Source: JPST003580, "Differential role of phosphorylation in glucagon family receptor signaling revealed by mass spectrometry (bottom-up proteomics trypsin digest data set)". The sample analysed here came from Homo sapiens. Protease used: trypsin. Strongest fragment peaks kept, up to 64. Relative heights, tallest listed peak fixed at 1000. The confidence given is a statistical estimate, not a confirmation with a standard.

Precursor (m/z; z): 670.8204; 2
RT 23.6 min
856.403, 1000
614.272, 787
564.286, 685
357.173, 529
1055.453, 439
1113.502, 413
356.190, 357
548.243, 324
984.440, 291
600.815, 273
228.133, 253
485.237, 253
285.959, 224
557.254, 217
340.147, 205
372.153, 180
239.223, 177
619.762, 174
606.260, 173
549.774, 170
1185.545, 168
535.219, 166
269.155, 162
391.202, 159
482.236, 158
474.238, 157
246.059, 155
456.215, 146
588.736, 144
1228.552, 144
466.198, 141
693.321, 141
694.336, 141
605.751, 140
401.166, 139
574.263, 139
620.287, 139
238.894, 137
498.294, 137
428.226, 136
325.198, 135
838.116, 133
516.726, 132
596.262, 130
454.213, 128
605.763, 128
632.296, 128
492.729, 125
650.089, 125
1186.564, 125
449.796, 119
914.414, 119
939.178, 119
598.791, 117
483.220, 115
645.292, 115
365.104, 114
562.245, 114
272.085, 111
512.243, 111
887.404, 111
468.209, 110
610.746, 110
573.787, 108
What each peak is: 356.190 is y3 +SIH | 564.286 is y5 +HA | 693.321 is y6 +E | 856.403 is y7 +Y | 984.440 is y8 +Q | 492.729 is y8++ | 1113.502 is y9 +E | 557.254 is y9++ | 614.272 is y10++ +N | 228.133 is b2 +LN | 357.173 is b3 +E | 485.237 is b4 +Q | 914.414 is b7 +YEH | 1185.545 is b10 +ASI | 548.243 is y9-H2O++ | 605.763 is y10-NH3++ | 340.147 is b3-NH3 | 468.209 is b4-NH3 | 1055.453 is b9-NH3 | 372.153 is int NEQ | 606.260 is y10-NH3++ M+1
Top hit: LNEQYEHASIH (fairly high)
Calculated mass: 1339.6157 Da
Intensity explained: 53%
Backbone bonds with an ion: 9 of 10
Protein: Caprin-1 (CAPRIN1, Q14444)
Residues: 203-213
Cleavage: one end was not made by the enzyme